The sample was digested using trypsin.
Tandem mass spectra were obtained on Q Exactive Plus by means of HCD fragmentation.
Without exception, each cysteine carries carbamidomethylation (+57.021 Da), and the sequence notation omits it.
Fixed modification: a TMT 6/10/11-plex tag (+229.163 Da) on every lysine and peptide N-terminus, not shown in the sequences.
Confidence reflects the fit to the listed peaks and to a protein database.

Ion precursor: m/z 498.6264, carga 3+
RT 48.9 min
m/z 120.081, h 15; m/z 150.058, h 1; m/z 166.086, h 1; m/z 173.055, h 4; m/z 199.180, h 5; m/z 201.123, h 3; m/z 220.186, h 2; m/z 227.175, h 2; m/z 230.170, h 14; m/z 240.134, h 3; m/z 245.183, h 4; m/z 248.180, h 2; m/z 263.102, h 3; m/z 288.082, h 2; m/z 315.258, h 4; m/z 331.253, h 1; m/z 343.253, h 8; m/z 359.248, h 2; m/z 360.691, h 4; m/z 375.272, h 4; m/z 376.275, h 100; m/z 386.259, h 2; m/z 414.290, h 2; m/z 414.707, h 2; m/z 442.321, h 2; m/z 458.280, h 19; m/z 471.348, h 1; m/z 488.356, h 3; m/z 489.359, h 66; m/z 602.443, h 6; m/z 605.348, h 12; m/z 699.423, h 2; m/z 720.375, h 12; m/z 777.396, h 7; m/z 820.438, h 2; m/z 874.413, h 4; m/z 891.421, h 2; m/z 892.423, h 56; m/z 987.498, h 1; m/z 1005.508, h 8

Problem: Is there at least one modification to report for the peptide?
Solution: No reportable modification.

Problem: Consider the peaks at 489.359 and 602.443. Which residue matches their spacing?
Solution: The gap comes to 113.084. The residue that fits is leucine or isoleucine (L/I), residue mass 113.084.

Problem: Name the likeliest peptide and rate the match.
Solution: IDFDGDLLK
Probability correct: 99%

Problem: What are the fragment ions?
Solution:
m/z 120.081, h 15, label imm. F; m/z 150.058, h 1, label unassigned; m/z 166.086, h 1, label unassigned; m/z 173.055, h 4, label internal-DG; m/z 199.180, h 5, label internal-LL-CO; m/z 201.123, h 3, label unassigned; m/z 220.186, h 2, label unassigned; m/z 227.175, h 2, label internal-LL; m/z 230.170, h 14, label whole tag; m/z 240.134, h 3, label unassigned; m/z 245.183, h 4, label y2++; m/z 248.180, h 2, label unassigned; m/z 263.102, h 3, label internal-DF; m/z 288.082, h 2, label internal-DGD; m/z 315.258, h 4, label a1+; m/z 331.253, h 1, label unassigned; m/z 343.253, h 8, label b1+; m/z 359.248, h 2, label y1-NH3+; m/z 360.691, h 4, label unassigned; m/z 375.272, h 4, label unassigned; m/z 376.275, h 100, label y1+; m/z 386.259, h 2, label unassigned; m/z 414.290, h 2, label unassigned; m/z 414.707, h 2, label unassigned; m/z 442.321, h 2, label unassigned; m/z 458.280, h 19, label b2+; m/z 471.348, h 1, label y2-H2O+; m/z 488.356, h 3, label unassigned; m/z 489.359, h 66, label y2+; m/z 602.443, h 6, label y3+; m/z 605.348, h 12, label b3+; m/z 699.423, h 2, label unassigned; m/z 720.375, h 12, label b4+; m/z 777.396, h 7, label b5+; m/z 820.438, h 2, label unassigned; m/z 874.413, h 4, label b6-H2O+; m/z 891.421, h 2, label unassigned; m/z 892.423, h 56, label b6+; m/z 987.498, h 1, label b7-H2O+; m/z 1005.508, h 8, label b7+

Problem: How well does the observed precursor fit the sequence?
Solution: m/z (calc) = 498.6254; error = +2.1 ppm.